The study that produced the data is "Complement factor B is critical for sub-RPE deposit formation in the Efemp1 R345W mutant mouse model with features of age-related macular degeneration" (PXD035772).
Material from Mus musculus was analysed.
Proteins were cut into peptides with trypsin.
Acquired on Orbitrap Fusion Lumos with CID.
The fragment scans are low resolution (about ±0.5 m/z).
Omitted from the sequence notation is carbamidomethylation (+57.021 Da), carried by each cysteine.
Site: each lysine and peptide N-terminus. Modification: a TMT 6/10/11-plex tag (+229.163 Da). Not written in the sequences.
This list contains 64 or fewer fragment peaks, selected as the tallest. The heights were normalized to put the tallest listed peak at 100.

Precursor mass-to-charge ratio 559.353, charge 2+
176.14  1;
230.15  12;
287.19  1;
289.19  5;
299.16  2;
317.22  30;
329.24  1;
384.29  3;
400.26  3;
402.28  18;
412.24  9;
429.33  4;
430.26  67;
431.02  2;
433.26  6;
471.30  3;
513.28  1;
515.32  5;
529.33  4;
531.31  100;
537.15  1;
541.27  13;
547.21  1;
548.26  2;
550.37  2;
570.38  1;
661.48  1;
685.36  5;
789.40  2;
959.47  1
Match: VAAVN[+0.9840]GK
How sure: 99%
Other candidates: none close
PTMs: deamidation on N5
Monoisotopic mass: 1116.6909 Da
Explained intensity: 40%
Backbone bonds with an ion: 5 of 6
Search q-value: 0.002
Order not shown by the fragments: G6-K7
Labelled peaks:
y3-NH3 531.31
y2 433.26
b5 685.36
b2 400.26
b3 471.30
y3 548.26
precursor-H2O++ 550.37
b1 329.24
b4 570.38